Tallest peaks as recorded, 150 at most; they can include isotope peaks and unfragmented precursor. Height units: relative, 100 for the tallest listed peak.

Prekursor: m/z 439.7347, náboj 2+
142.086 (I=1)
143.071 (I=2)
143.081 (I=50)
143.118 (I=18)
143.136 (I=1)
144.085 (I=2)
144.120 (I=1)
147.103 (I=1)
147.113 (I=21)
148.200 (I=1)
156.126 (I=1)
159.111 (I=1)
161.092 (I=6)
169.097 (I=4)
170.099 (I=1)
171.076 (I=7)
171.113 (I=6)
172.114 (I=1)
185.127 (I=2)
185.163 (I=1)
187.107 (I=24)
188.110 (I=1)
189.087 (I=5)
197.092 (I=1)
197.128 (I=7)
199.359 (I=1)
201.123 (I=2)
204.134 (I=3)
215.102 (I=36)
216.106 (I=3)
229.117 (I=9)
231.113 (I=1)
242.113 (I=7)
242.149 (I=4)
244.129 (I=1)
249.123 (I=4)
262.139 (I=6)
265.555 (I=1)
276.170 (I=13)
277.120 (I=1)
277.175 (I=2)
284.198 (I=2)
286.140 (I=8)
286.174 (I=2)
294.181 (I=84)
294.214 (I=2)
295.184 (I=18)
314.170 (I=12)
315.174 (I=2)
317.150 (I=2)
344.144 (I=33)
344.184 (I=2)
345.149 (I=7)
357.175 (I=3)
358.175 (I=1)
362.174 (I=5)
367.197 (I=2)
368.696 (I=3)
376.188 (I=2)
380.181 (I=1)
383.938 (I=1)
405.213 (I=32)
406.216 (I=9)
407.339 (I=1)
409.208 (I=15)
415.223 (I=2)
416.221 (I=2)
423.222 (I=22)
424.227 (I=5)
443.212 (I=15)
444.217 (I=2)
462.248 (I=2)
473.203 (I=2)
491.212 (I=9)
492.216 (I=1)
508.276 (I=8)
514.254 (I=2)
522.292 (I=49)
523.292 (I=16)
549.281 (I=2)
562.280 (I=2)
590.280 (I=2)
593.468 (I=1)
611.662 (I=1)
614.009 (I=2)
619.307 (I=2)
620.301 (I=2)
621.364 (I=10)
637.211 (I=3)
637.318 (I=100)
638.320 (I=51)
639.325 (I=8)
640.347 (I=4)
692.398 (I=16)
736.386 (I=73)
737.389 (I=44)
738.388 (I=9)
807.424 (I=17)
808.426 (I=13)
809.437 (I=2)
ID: AAVDVEFK (prob. 99%)
Calculated mass: 877.4545 Da
Backbone bonds with an ion: 7 of 7
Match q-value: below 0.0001
Protein: Glycine--tRNA ligase (glyQS, Q6MNT9)
Protein positions: 251-258
Neutral mass: 877.455 Da
Residues whose order the peaks leave open: none
Identified fragments: 147.113 [y1]; 294.181 [y2]; 423.222 [y3]; 522.292 [y4]; 637.318 [y5]; 736.386 [y6]; 368.696 [y6++]; 807.424 [y7]; 143.081 [b2]; 242.149 [b3]; 357.175 [b4]; 276.170 [y2-H2O]; 405.213 [y3-H2O]; 619.307 [y5-H2O]; 143.118 [internal AV-CO]; 171.113 [internal AV]; 187.107 [internal VD-CO]; 201.123 [internal VE-CO]; 215.102 [internal VD]; 229.117 [internal VE]; 249.123 [internal EF-CO]; 277.120 [internal EF]; 286.140 [internal AVD]; 314.170 [internal VDV]; 344.144 [internal DVE]; 358.175 [internal VEF-H2O]; 376.188 [internal VEF]; 443.212 [internal VDVE]; 491.212 [internal DVEF]; 144.085 [b2 isotope]; 144.120 [internal AV-CO isotope]; 172.114 [internal AV isotope]; 188.110 [internal VD-CO isotope]; 216.106 [internal VD isotope]; 277.175 [y2-H2O isotope]; 295.184 [y2 isotope]; 315.174 [internal VDV isotope]; 345.149 [internal DVE isotope]; 406.216 [y3-H2O isotope]; 424.227 [y3 isotope]; 444.217 [internal VDVE isotope]; 492.216 [internal DVEF isotope]; 523.292 [y4 isotope]; 638.320 [y5 isotope]; 639.325 [y5 2nd isotope]; 737.389 [y6 isotope]; 738.388 [y6 2nd isotope]; 808.426 [y7 isotope]

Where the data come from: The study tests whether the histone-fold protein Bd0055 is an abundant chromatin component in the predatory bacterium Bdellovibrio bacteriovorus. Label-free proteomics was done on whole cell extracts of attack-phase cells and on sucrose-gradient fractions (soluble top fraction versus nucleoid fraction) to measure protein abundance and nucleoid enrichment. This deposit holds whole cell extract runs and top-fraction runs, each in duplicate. The sample: organism: Bdellovibrio bacteriovorus; material: cells; extract: whole cell extract; method: Q Exactive, HCD, 120 min gradient. Cleaved with trypsin. Fragmentation: HCD.